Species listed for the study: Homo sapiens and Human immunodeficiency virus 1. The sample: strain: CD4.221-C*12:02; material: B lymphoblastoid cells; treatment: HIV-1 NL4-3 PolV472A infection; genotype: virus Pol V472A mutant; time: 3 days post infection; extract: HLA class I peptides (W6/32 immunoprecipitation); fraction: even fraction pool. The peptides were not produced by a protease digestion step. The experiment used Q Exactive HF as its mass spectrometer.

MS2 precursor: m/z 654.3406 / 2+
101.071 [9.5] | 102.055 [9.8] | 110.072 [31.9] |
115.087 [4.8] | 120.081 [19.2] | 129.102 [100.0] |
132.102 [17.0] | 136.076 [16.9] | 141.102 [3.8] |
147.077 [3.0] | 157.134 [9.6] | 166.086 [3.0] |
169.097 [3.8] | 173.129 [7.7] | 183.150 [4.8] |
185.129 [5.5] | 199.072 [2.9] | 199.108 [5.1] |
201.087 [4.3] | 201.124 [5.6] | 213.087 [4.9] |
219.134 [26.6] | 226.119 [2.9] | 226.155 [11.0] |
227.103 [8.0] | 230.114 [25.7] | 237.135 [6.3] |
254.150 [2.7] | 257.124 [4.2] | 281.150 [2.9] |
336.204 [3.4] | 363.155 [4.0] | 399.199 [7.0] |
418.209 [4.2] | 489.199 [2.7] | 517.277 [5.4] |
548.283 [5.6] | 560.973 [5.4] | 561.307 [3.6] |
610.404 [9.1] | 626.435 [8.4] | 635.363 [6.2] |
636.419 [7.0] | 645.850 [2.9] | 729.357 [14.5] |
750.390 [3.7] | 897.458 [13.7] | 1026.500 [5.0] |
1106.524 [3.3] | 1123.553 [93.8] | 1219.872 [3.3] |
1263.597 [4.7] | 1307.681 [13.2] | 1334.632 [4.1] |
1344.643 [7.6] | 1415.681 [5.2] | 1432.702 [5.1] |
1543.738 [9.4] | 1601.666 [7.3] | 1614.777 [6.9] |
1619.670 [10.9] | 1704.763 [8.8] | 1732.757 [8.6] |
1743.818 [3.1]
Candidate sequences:
1. ALPEFDGKRFQ [99%]
Modifications: none
Monoisotopic mass: 1306.6670 Da
Error: -0.3 ppm
Matched intensity: 30%
Cleavages seen: 6 of 10
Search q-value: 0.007
Observed mass: 1306.667 Da
Stretches of unproven order: A1-L2, G7-F10
Identified fragments: Imm-Q at 101.071 | Imm-E at 102.055 | Imm-F at 120.081 | y(1)+ at 147.077 | a(2)+ at 157.134 | b(2)+ at 185.129 | PEFD internal at 489.199 | y(5)+ at 635.363 | y(6)+ at 750.390 | y(7)+ at 897.458 | y(8)+ at 1026.500 | y(9)-NH3+ at 1106.524 | y(9)+ at 1123.553 | precursor+ at 1307.681